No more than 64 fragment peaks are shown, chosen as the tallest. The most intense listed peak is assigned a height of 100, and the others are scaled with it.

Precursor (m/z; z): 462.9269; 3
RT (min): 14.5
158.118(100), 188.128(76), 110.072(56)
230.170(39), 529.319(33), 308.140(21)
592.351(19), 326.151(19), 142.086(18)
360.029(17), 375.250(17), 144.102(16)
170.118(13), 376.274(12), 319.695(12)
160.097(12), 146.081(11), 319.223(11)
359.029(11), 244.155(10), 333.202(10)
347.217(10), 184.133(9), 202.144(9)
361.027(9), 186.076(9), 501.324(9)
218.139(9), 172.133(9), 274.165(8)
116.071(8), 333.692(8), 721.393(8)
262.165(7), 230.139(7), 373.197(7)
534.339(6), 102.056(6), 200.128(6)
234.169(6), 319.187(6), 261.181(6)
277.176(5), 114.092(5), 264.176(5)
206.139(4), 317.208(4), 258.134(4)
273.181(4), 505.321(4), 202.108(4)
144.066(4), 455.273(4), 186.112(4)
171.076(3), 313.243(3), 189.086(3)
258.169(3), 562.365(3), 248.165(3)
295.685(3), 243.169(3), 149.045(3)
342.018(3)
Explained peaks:
* 376.27 = y1
* 505.32 = y2
* 592.35 = y3
* 721.39 = y4
* 529.32 = b2
* 333.69 = b3²⁺
* 244.16 = y2-H2O²⁺
* 501.32 = a2
* 102.06 = imm. E
* 110.07 = imm. H
* 230.17 = intact tag
Proposed sequence: [TMT6plex]-AK[Succinyl]HESEK[TMT6plex]
Estimated confidence: fairly confident, 90%
PTMs: a TMT 6/10/11-plex tag on the N-terminus, succinylation on K2 and a TMT 6/10/11-plex tag on K7 | Mass error: +2.3 ppm | Backbone bonds with an ion: 5 of 6 | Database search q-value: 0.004 | Residues whose order the peaks leave open: A1-K2

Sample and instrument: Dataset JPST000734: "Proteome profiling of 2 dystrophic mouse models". Biological source: Mus musculus. Protein cleavage by trypsin. Fragment spectra were generated by HCD and measured on Q Exactive.